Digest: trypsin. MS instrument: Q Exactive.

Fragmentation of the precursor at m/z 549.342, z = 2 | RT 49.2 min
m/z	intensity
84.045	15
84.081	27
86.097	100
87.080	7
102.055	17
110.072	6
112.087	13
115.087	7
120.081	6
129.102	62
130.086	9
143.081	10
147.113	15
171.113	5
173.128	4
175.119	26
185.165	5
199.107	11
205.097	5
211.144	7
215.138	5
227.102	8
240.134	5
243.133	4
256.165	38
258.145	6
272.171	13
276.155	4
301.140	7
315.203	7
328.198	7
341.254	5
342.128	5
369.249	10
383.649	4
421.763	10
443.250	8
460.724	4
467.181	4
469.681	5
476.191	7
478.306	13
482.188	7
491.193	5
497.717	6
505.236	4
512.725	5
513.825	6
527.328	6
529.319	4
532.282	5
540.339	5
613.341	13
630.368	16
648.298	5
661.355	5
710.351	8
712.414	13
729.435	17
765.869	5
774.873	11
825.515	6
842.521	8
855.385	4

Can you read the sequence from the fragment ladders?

A precursor at m/z 549.342 with charge 2+ means a neutral mass of 1096.669 Da.

y series | from C-terminus | start H2O + H+ (19.018):
y1 175.119: +156.101 = R
y2 272.171: +97.052 = P
y4 529.319: +257.148 = a gap (could be E + K, or R + T, in either order)
y5 630.368: +101.049 = T
y6 729.435: +99.067 = V
y7 842.521: +113.086 = L/I
From the last y ion up to MH+: 255.16 = a gap (could be R + V, in either order)

The b ladder begins at 1.007 (a proton) and is read from the N-terminus:
b2 143.081: +142.074 = possibly A + A
b3 256.165: +113.084 = L/I
b4 369.249: +113.084 = L/I

Result: <142.074>LLVT<257.148>PR, incomplete where a mass is shown. L stands for leucine or isoleucine, which have the same mass.

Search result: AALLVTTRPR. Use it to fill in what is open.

142.074: AA, 142.074 by calculation
257.148: TR, 257.149 by calculation
Total: 1096.672 Da calculated, 1096.669 Da from the precursor.

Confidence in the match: 0.99
Labelled peaks: {"y1 +R": 175.119, "y2 +P": 272.171, "y4 +TR": 529.319, "y5 +T": 630.368, "y6 +V": 729.435, "y7 +L": 842.521, "y7++": 421.763, "y8++ +L": 478.306, "y9++ +A": 513.825, "b2 +AA": 143.081, "b3 +L": 256.165, "b4 +L": 369.249, "y5-NH3": 613.341, "y6-NH3": 712.414, "a2": 115.087, "a4": 341.254, "precursor-H2O++": 540.339, "immonium L/I": 86.097, "immonium R-NH3": 112.087}